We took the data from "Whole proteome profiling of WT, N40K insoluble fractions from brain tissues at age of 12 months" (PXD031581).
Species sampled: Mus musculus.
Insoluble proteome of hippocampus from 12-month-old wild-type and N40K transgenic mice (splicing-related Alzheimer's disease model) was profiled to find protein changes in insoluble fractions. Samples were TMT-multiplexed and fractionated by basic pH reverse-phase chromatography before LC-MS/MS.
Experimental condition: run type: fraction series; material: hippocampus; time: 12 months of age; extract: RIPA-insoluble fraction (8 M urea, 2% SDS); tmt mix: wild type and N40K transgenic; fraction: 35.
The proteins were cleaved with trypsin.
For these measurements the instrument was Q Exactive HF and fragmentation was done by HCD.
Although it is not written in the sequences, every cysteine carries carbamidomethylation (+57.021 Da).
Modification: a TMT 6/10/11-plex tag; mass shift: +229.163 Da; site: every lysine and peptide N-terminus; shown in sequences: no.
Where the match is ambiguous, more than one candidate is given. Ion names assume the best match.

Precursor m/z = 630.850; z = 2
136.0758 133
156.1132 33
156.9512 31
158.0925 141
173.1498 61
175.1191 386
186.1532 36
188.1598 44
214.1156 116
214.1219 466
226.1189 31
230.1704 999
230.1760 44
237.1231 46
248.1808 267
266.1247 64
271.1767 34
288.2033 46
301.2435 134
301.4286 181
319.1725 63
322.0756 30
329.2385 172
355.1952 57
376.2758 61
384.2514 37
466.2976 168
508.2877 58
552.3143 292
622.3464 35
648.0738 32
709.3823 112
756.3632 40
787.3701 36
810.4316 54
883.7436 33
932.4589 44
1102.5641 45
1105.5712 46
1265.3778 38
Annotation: 175.1191 (y1+ +R), 288.2033 (y2+ +I), 552.3143 (y4+ +TY), 932.4589 (y7+ +HQD), 329.2385 (b1+ +V), 466.2976 (b2+ +H), 709.3823 (b4+ +QD), 355.1952 (b4++), 810.4316 (b5+ +T), 158.0925 (y1-NH3+), 271.1767 (y2-NH3+), 301.2435 (a1+), 136.0758 (imm(Y)), 230.1704 (tag ion)
Peptide call: VHQDTYIR, secure, 99%
Chemical formula: C53[13C]4H90N15[15N]O16
Monoisotopic mass: 1259.6825 Da
Protein: Engulfment and cell motility protein 2 (Elmo2, Q8BHL5)
Species: Mus musculus
Residues whose order the peaks leave open: Q3-D4